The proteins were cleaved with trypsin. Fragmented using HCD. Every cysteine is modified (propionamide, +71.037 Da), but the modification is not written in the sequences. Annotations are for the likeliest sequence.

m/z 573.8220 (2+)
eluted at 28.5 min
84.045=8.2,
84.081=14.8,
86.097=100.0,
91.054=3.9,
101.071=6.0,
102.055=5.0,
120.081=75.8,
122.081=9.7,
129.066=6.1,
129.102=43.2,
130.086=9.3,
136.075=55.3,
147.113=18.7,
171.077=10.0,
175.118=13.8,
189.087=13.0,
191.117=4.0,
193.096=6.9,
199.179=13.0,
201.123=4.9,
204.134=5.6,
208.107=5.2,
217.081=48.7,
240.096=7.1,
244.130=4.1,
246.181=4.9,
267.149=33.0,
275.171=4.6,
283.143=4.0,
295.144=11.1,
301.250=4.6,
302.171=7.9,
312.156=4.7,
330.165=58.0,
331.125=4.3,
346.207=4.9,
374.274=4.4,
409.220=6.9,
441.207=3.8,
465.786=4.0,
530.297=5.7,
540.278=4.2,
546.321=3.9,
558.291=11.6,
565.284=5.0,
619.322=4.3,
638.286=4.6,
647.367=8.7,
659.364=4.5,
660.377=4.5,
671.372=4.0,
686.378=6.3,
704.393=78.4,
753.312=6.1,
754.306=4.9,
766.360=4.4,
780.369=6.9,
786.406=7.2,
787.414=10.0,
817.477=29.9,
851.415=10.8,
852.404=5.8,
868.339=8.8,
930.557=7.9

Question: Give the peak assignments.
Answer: 84.081 K-NH3 immonium, 86.097 L/I immonium, 129.102 y1-H2O, 130.086 y1-NH3, 147.113 y1, 189.087 a2, 217.081 b2, 244.130 internal DK, 246.181 y2, 302.171 a3, 312.156 b3-H2O, 330.165 b3, 331.125 internal GTGD, 374.274 y3, 465.786 y9^2, 546.321 y5, 647.367 y6, 686.378 y7-H2O, 704.393 y7, 817.477 y8, 930.557 y9

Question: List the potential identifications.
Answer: TDLIGTGDKVK
How sure: 99%

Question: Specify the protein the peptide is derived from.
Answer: Homoserine dehydrogenase (PANT1444_LOCUS6601, A0A7S0EDE8, Phaeocystis antarctica), residues 221 to 231 (not unique: other genes encoding it, 1).